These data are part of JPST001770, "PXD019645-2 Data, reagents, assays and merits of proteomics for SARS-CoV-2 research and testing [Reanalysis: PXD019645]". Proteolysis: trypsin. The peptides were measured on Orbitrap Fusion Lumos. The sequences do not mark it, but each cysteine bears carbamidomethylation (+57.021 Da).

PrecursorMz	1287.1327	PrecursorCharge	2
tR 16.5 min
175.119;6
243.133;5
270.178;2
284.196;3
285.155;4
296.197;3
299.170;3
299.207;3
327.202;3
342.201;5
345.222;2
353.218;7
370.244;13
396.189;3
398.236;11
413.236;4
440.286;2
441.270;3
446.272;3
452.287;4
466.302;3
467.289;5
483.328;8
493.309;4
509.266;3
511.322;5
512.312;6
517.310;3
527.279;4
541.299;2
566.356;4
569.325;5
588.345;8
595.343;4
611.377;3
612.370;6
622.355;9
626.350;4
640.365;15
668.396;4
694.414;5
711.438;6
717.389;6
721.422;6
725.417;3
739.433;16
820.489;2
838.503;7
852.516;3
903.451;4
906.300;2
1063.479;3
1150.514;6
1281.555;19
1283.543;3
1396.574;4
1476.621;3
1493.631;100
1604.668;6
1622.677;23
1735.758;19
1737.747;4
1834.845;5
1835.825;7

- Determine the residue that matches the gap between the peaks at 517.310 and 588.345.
  Taking the difference yields 71.035, in agreement with alanine (A), residue mass 71.037.

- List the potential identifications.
  AGVGLLEVVLEPDMSCGEEAATAVR
Match confidence: confident, 99%

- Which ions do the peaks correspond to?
  y14 (1493.631), y15 (1622.677), y16 (1735.758), y12 (1281.555), b8 (739.433), b7 (640.365), a5 (370.244), b5 (398.236), b7-18 (622.355), y6 (588.345), a6 (483.328), b9 (838.503), y15-18 (1604.668), y7 (717.389), a7 (612.370), y1 (175.119), a8 (711.438), b8-18 (721.422), y11 (1150.514), LEV internal (342.201), LE internal (243.133), b6 (511.322), b4 (285.155), GLLE internal (413.236), b6-18 (493.309), y13 (1396.574), y9 (903.451), y5 (517.310), y10 (1063.479), GLL internal (284.196), LEVV internal (441.270), GVGL internal (327.202), y4 (446.272), b9-18 (820.489), y3 (345.222)

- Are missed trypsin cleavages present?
  None were missed.

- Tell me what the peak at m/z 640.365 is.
  For m/z 640.365, the assignment is b7: the first 7 residues (AGVGLLE), charge 1+.

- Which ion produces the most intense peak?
  The peak at m/z 1493.631 is y14: the last 14 residues (PDMSCGEEAATAVR), charge 1+.